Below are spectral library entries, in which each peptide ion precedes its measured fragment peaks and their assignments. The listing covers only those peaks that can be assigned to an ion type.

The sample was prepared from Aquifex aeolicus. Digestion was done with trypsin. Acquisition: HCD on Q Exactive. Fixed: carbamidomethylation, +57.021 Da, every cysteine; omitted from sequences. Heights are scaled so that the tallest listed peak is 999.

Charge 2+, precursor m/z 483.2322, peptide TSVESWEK
<159.092, 312> "W immonium", <159.113, 204> "int SV-CO", <161.092, 668> "a2", <187.108, 211> "int SV", <189.088, 488> "b2"
<201.123, 171> "int VE-CO", <229.119, 109> "int VE", <258.145, 235> "y2-H2O", <270.145, 142> "b3-H2O", <276.154, 203> "y2"
<462.233, 163> "y3", <549.266, 483> "y4", <678.311, 999> "y5", <777.381, 853> "y6", <864.412, 449> "y7"
Match confidence: 0.99